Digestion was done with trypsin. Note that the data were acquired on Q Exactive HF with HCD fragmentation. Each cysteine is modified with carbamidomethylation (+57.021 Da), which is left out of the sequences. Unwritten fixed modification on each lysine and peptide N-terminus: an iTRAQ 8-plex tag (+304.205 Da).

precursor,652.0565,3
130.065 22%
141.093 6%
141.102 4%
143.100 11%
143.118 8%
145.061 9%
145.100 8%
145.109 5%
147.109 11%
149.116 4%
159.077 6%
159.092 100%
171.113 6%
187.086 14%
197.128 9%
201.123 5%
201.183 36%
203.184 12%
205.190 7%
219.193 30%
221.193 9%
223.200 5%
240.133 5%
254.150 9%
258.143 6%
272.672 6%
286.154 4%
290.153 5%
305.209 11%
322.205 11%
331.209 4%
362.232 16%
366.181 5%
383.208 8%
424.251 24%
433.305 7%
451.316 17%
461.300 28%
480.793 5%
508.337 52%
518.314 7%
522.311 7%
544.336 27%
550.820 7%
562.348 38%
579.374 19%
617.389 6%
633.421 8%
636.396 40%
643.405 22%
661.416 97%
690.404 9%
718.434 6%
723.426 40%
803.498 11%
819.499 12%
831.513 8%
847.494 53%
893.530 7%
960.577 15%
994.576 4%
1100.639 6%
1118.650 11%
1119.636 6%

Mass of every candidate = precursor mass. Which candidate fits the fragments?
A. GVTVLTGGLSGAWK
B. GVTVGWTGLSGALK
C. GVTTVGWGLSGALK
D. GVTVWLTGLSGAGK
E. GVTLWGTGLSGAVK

Answer: D (GVTVWLTGLSGAGK). Count the b and y ions that match: 5 for A, 6 for B, 5 for C, 14 for D and 4 for E.

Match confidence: 0.99
Explained peaks:
ion	m/z
y1	451.316
y2	508.337
y3	579.374
y4	636.396
y5	723.426
y7	893.530
y8	994.576
b1	362.232
b2	461.300
b3	562.348
b4	661.416
b5	847.494
b6	960.577
b8	1118.650
b3-H2O	544.336
b4-H2O	643.405
b8-H2O	1100.639
a2	433.305
a4	633.421
a5	819.499
internal GL-CO	143.118
internal SG	145.061
internal TG	159.077
internal GL	171.113
internal VT	201.123
internal GLS-H2O	240.133
internal GLS	258.143
internal VW	286.154
imm W	159.092
tag ion	305.209